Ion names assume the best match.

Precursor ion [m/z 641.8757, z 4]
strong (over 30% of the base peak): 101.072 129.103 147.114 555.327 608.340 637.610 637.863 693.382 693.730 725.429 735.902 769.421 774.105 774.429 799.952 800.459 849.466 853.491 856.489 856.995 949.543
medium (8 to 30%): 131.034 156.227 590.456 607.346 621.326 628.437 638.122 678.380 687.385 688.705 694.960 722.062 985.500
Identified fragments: 147.114 is y1 | 678.380 is y11++ | 735.902 is y12++ | 799.952 is y13++ | 856.489 is y14++ | 555.327 is b5 | 725.429 is b7 | 853.491 is b8 | 693.382 is b18+++ | 129.103 is y1-H2O | 949.543 is b9-NH3 | 637.610 is p-NH3++++ | 101.072 is immonium Q | 637.863 is p-NH3++++ iso1 | 800.459 is y13++ iso1 | 856.995 is y14++ iso1
Rank 1: RVEGLLGQIKDLDREVQQLQVK [0.90]
Molecular formula: C111H194N34O35 | Calculated monoisotopic mass: 2563.4446 Da | Intensity explained: 63% | Bonds covered: 8 of 21 | From protein: Alanine--tRNA ligase (alaS, A0A8S0WYL7) | Position in protein: 730-751 | Stretches of unproven order: R1-L5, L6-G7, L12-Q18, L19-V21

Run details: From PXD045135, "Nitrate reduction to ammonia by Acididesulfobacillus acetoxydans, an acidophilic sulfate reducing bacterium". The material is from Acididesulfobacillus acetoxydans. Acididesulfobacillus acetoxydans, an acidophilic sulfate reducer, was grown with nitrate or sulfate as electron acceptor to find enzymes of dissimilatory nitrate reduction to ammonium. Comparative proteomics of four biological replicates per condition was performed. Conditions of this sample: strain: DSM 29876; material: cells; medium: anoxic basal medium with glycerol and yeast extract; time: mid-exponential phase; treatment: sulfate as electron acceptor (20 mM sulfate). Cleaved with trypsin. The instrument was Orbitrap Exploris 480, and the fragmentation method was HCD.